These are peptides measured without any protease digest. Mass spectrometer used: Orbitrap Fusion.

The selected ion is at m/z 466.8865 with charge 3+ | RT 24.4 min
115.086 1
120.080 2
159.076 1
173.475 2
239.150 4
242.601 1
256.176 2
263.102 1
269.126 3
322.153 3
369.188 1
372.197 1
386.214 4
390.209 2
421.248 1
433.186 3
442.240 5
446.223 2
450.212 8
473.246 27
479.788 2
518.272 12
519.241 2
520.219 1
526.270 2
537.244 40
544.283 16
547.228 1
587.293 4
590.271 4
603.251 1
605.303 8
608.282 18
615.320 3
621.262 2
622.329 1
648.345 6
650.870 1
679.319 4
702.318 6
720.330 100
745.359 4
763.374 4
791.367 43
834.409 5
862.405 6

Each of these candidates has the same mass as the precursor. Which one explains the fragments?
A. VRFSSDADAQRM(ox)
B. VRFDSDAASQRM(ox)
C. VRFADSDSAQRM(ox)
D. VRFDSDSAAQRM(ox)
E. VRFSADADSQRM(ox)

B fits best. b and y ions with a match: 4 for A, 12 for B, 5 for C, 7 for D and 6 for E.

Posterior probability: 99%
Matched peaks:
| m/z | ion |
|---|---|
| 120.08 | b2-NH3²⁺ |
| 159.08 | internal AS |
| 239.15 | b2-NH3 |
| 256.18 | b2 |
| 263.10 | internal FD |
| 269.13 | y4²⁺ |
| 322.15 | y2 |
| 372.20 | internal SQR |
| 386.21 | b3-NH3 |
| 433.19 | y3-NH3 |
| 450.21 | y3 |
| 473.25 | y4-CH4SO |
| 518.27 | b4 |
| 520.22 | y4-NH3 |
| 537.24 | y4 |
| 544.28 | y5-CH4SO |
| 587.29 | b5-H2O |
| 590.27 | y5-H2O |
| 605.30 | b5 |
| 608.28 | y5 |
| 615.32 | y6-CH4SO |
| 679.32 | y6 |
| 702.32 | b6-H2O |
| 720.33 | b6 |
| 763.37 | a7 |
| 791.37 | b7 |
| 834.41 | a8 |
| 862.41 | b8 |